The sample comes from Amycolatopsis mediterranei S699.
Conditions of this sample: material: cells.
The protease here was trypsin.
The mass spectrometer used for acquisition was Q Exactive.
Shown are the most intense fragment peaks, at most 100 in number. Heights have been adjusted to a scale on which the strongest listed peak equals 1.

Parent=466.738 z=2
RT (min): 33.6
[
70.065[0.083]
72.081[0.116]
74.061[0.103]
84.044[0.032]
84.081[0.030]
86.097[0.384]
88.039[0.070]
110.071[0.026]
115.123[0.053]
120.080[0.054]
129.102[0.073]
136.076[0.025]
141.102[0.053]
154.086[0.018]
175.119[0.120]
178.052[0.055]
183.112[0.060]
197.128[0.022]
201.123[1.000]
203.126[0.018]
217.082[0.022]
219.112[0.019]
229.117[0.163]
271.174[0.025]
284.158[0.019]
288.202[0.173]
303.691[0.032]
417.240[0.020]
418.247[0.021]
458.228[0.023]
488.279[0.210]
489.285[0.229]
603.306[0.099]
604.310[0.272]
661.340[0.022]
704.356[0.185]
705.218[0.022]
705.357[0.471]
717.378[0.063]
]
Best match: DLTDAELR (confidence 99%)
Modifications: none | Elemental formula: C38H65N11O16 | Theoretical neutral mass: 931.4611 Da | Intensity explained: 59% | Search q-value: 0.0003 | From protein: Protein translocase subunit SecA (secA, A0A9R0UD92) | Protein positions: 34-41 | Protein's organism: Amycolatopsis mediterranei | Observed mass: 931.461 Da
Explained peaks: 201.123 is a2 | 86.097 is L/I immonium | 488.279 is y4 | 704.356 is y6 | 288.202 is y2 | 229.117 is b2 | 175.119 is y1 | 74.061 is T immonium | 603.306 is y5 | 88.039 is a1 | 84.044 is E-H2O immonium | 271.174 is y2-NH3 | 458.228 is precursor-NH3 2+ | 217.082 is int. TD | 417.240 is y3